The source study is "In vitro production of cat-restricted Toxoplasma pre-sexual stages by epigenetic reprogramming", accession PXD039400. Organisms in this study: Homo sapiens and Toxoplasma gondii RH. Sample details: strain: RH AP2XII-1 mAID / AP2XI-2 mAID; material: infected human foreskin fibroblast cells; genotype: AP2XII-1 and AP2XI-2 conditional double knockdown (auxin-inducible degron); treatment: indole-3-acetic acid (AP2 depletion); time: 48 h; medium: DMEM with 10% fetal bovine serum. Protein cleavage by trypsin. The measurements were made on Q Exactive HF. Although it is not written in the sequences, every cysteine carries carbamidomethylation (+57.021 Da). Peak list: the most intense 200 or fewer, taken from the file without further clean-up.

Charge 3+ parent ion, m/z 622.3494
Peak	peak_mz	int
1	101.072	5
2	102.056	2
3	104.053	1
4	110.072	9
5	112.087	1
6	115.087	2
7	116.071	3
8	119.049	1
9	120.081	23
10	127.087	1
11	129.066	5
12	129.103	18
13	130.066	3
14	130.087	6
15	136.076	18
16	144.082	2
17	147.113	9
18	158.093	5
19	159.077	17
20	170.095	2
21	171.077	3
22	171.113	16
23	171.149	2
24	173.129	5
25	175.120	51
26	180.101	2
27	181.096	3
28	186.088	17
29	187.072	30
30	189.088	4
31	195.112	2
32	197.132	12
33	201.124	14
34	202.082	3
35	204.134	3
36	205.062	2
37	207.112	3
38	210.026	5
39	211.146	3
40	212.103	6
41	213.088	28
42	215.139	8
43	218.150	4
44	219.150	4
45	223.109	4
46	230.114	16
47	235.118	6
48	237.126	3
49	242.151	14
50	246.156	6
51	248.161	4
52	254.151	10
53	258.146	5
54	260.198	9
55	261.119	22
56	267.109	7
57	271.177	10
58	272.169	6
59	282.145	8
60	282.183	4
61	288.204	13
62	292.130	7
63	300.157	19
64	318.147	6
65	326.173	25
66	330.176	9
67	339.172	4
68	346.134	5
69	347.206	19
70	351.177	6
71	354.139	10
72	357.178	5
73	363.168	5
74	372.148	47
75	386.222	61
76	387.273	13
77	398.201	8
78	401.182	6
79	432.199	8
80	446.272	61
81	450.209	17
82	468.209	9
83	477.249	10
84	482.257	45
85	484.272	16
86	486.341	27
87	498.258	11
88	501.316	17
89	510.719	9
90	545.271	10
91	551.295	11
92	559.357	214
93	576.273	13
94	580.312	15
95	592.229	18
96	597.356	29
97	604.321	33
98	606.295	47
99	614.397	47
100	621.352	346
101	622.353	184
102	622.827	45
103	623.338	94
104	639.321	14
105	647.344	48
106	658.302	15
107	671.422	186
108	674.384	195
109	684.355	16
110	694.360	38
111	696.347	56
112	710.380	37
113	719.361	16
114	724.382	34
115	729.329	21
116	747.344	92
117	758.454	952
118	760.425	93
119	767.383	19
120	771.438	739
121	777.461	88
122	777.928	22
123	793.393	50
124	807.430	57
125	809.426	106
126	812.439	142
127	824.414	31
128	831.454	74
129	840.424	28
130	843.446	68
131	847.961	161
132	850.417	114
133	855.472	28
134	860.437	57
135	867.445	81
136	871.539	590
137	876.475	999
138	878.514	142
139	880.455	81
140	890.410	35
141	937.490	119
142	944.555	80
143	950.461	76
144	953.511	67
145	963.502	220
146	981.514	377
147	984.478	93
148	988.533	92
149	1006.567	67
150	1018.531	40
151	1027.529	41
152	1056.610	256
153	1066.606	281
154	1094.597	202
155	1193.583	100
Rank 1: IGAAQRPDATLPDLVTAR (high, 99%)
Formula: C80H137N25O26; Monoisotopic mass: 1864.0167 Da; Intensity explained: 44%; Bonds covered: 12 of 17; Order not shown by the fragments: A4-D8, A9-T10
Annotation: y1 175.12; y2 246.16; y3 347.21; y4 446.27; y5 559.36; y6 674.38; y7 771.44; y7(2+) 386.22; y10 1056.61; y15(2+) 812.44; y16(2+) 847.96; y17(2+) 876.48; b2 171.11; b3 242.15; b8 809.43; b10 981.51; b11 1094.60; b14(2+) 710.38; y1-NH3 158.09; y3-NH3 330.18; y5-H2O(2+) 271.18; b10-H2O 963.50; b10-H2O(2+) 482.26; a11 1066.61; internal GA 129.07; internal VT-CO 173.13; internal VT 201.12; internal LP 211.15; internal PD 213.09; internal TL 215.14; internal LPD 326.17; internal PDATL 498.26; immonium Q 101.07; immonium R-NH3 112.09
Likely co-fragmented peptide: DAGQISGLNVLR (2+, m/z 621.85): b2 187.07; y2 288.20; y3 387.27; y4 501.32; y5 614.40; y6 671.42; y7 758.45; y8 871.54